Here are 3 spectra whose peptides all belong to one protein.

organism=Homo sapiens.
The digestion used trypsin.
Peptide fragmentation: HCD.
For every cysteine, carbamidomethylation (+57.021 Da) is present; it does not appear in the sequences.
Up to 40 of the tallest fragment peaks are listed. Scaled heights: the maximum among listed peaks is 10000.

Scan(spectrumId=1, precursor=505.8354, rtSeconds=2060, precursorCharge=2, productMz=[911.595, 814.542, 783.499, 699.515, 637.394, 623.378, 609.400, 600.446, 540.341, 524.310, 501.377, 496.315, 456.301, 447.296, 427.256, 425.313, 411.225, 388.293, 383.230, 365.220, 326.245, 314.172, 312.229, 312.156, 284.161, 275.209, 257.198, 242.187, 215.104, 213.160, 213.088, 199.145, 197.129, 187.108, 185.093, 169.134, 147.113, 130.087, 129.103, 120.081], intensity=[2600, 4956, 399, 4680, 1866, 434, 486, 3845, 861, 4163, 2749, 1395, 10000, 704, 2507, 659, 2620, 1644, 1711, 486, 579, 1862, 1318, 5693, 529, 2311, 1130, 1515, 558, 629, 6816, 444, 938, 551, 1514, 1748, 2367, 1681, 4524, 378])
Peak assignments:
y1 +K 147.11
y2 +K 275.21
y3 +I 388.29
y4 +L 501.38
y5 +V 600.45
y6 +V 699.52
y7 +D 814.54
y8 +P 911.60
y8²⁺ 456.30
b2 +VP 197.13
b3 +D 312.16
b4 +V 411.23
b6 +VL 623.38
y1-H2O 129.10
y1-NH3 130.09
y2-H2O 257.20
y8-H2O²⁺ 447.30
a2 169.13
a3 284.16
a4 383.23
internal PD-CO 185.09
internal DV-CO 187.11
internal VV 199.15
internal PD 213.09
internal VL 213.16
internal DV 215.10
internal IK 242.19
internal VVL 312.23
internal DVV 314.17
internal VLI 326.25
internal VVLI 425.31
internal DVVL 427.26
internal PDVVL 524.31
internal PDVVLI 637.39
Match: VPDVVLIKK [secure, 99%]

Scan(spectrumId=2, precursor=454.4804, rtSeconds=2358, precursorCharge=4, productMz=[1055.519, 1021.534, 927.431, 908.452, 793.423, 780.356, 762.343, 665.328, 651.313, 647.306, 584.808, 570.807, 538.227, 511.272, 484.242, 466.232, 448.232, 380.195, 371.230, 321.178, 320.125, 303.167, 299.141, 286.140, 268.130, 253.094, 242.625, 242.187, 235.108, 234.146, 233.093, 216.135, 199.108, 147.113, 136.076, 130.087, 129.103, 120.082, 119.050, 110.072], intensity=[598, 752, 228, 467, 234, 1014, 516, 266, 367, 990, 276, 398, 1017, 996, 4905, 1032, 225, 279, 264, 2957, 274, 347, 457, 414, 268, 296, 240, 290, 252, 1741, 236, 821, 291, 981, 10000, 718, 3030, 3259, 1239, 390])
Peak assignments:
y1 +K 147.11
y2 +S 234.15
y3 +S 321.18
y4 +Y 484.24
y4²⁺ 242.63
y5 +Y 647.31
b2 +IK 242.19
b3 +E 371.23
b7 793.42
b9 +LD 1021.53
b9²⁺ 511.27
b10²⁺ +F 584.81
y1-H2O 129.10
y1-NH3 130.09
y2-H2O 216.14
y3-H2O 303.17
y4-H2O 466.23
internal HD 253.09
internal DGL 286.14
internal EIH 380.20
immonium H 110.07
immonium F 120.08
immonium Y 136.08
Match: IKEIHDGLDFYYSSK [secure, 99%]

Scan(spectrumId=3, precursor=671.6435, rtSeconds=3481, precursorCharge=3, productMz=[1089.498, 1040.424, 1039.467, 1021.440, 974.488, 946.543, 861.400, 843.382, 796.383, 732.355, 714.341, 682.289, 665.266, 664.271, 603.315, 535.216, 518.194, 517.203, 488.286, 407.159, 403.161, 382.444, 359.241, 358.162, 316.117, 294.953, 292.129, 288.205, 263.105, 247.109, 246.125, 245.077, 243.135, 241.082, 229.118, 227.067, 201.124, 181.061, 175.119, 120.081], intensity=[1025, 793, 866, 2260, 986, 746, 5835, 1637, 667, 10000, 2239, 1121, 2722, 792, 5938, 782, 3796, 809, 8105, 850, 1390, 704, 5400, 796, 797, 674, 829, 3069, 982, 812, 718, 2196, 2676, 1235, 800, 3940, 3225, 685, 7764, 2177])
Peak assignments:
y1 +R 175.12
y2 +I 288.21
y3 +A 359.24
y4 +E 488.29
y5 +D 603.32
y6 +E 732.36
y7 +E 861.40
y8 +L 974.49
y9 +D 1089.50
b2 +QY 292.13
b4 +QD 535.22
b5 +F 682.29
y6-H2O 714.34
y6-NH3²⁺ 358.16
y7-H2O 843.38
b3-NH3 403.16
b4-H2O 517.20
b4-NH3 518.19
b5-H2O 664.27
b5-NH3 665.27
b8-H2O 1021.44
internal DL-CO 201.12
internal ED-H2O 227.07
internal DL 229.12
internal LE 243.14
internal ED 245.08
internal DF 263.11
internal DEA 316.12
internal YQD 407.16
immonium F 120.08
Match: QYQDFLEDLEEDEAIR [secure, 99%]

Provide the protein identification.
60S ribosomal export protein NMD3 (NMD3, Q96D46).

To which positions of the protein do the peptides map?
IKEIHDGLDFYYSSK (188-202), VPDVVLIKK (398-406), QYQDFLEDLEEDEAIR (438-453).

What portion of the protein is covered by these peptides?
40 of the 503 residues, or 8%.